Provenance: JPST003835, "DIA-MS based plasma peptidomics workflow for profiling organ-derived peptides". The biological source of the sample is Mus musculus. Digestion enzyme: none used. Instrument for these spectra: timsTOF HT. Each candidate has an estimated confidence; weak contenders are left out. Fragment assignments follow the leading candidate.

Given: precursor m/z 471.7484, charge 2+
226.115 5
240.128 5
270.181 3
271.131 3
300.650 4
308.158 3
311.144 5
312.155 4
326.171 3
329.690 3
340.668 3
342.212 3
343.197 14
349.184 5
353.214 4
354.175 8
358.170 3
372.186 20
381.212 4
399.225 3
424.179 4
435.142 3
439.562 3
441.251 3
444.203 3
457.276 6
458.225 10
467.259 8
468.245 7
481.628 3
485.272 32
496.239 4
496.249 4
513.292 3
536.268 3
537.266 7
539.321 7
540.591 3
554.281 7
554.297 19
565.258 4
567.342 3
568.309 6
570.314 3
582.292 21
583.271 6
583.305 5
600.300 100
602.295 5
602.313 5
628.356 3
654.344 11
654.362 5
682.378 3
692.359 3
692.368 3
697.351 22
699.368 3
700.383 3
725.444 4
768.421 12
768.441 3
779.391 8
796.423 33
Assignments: 226.115 is b2-17, 300.650 is b5(2+), 312.155 is internal DPV, 326.171 is y3-17, 340.668 is b6-17(2+), 343.197 is y3, 349.184 is b6(2+), 354.175 is b3-18, 372.186 is b3, 457.276 is a4, 458.225 is y4, 467.259 is b4-18, 468.245 is b4-17, 485.272 is b4, 554.281 is y5-17, 582.292 is b5-18, 583.271 is b5-17, 600.300 is b5, 697.351 is b6, 768.421 is a7, 779.391 is b7-17, 796.423 is b7
Call: NKELDPVQ
Conf.: high, 99%
Monoisotopic mass: 941.4818 Da
Bonds covered: 5 of 7
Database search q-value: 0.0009
Precursor neutral mass: 941.482 Da
Order not shown by the fragments: N1-E3